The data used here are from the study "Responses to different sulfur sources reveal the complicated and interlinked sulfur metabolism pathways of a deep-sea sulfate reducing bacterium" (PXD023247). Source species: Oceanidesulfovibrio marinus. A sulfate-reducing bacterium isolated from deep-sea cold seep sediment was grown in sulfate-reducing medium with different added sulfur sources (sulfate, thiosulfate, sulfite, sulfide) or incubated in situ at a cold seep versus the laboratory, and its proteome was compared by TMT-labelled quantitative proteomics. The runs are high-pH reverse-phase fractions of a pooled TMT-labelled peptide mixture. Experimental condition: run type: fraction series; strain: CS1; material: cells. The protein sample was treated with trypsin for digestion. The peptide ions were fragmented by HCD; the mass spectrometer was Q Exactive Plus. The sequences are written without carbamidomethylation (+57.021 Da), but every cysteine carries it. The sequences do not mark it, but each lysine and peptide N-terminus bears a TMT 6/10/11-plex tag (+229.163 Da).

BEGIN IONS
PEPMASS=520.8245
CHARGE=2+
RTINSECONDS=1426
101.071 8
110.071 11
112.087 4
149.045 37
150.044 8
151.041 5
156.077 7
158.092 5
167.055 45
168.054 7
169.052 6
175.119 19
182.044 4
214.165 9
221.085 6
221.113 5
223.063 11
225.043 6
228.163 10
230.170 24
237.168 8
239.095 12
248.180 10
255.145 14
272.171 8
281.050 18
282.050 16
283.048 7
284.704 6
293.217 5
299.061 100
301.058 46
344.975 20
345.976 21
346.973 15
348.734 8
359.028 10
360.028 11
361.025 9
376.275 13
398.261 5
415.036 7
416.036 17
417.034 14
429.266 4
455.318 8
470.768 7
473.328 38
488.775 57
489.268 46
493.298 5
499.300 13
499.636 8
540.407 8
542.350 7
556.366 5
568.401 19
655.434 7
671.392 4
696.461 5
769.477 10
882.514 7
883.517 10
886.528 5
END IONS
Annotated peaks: 175.12 = y1 +R, 272.17 = y2 +P, 499.30 = y4 +LN, 429.27 = b2 +AQ, 542.35 = b3 +L, 655.43 = b4 +L, 769.48 = b5 +N, 158.09 = y1-NH3, 255.15 = y2-NH3, 101.07 = immonium Q, 112.09 = immonium R-NH3, 230.17 = whole tag
Proposed peptide: AQLLNPR
Conf.: leaning, 65%
Runners-up: n/a
Measured neutral mass: 1039.634 Da